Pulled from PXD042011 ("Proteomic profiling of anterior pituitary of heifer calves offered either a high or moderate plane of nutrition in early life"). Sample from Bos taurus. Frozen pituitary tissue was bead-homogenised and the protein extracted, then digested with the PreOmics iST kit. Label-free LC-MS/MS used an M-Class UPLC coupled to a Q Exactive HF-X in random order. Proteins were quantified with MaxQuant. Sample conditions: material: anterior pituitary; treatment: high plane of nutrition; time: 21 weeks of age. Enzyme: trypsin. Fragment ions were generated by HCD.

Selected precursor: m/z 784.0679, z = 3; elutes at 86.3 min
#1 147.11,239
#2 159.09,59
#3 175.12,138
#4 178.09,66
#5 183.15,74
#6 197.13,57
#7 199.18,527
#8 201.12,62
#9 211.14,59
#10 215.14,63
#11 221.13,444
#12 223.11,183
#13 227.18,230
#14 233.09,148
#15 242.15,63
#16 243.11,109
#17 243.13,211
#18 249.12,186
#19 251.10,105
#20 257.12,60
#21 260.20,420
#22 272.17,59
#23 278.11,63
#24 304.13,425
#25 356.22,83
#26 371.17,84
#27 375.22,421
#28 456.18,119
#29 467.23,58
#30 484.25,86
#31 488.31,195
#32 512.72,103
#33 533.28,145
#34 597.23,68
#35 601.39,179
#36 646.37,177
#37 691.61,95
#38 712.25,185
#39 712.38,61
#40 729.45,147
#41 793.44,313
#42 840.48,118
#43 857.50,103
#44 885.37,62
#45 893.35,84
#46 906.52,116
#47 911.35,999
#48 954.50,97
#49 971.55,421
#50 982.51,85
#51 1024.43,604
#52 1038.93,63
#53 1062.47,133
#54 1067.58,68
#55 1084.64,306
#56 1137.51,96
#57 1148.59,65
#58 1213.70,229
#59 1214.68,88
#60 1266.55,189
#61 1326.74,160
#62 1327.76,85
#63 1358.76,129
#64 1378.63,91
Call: N(+0.98)GGHETDAQILELNQQLLDLK (prob. 90%)
Precursor mass error: +0.3 ppm | Intensity explained: 59% | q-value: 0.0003 | Source protein: Microtubule-associated protein RP/EB family member 3 (MAPRE3, A0AAF6DLX7) | Position in protein: 209-229 | Organism: Bos taurus
Fragment matches:
#1 147.11,239 = y1
#2 159.09,59 = ?
#3 175.12,138 = ?
#4 178.09,66 = ?
#5 183.15,74 = ?
#6 197.13,57 = ?
#7 199.18,527 = int(IL-CO)
#8 201.12,62 = ?
#9 211.14,59 = ?
#10 215.14,63 = int(LE-CO)
#11 221.13,444 = ?
#12 223.11,183 = ?
#13 227.18,230 = int(IL)
#14 233.09,148 = ?
#15 242.15,63 = int(QI)
#16 243.11,109 = int(NQ)
#17 243.13,211 = int(LE)
#18 249.12,186 = ?
#19 251.10,105 = ?
#20 257.12,60 = int(QQ)
#21 260.20,420 = y2
#22 272.17,59 = ?
#23 278.11,63 = ?
#24 304.13,425 = ?
#25 356.22,83 = y6-H2O^2
#26 371.17,84 = int(NQQ)
#27 375.22,421 = y3
#28 456.18,119 = b9^2
#29 467.23,58 = ?
#30 484.25,86 = int(LNQQ)
#31 488.31,195 = y4
#32 512.72,103 = b10^2
#33 533.28,145 = ?
#34 597.23,68 = b6
#35 601.39,179 = y5
#36 646.37,177 = ?
#37 691.61,95 = ?
#38 712.25,185 = b7
#39 712.38,61 = ?
#40 729.45,147 = y6
#41 793.44,313 = ?
#42 840.48,118 = y7-NH3
#43 857.50,103 = y7
#44 885.37,62 = ?
#45 893.35,84 = b9-H2O
#46 906.52,116 = ?
#47 911.35,999 = b9
#48 954.50,97 = ?
#49 971.55,421 = y8
#50 982.51,85 = ?
#51 1024.43,604 = b10
#52 1038.93,63 = ?
#53 1062.47,133 = ?
#54 1067.58,68 = ?
#55 1084.64,306 = y9
#56 1137.51,96 = b11
#57 1148.59,65 = ?
#58 1213.70,229 = ?
#59 1214.68,88 = ?
#60 1266.55,189 = b12
#61 1326.74,160 = ?
#62 1327.76,85 = ?
#63 1358.76,129 = ?
#64 1378.63,91 = ?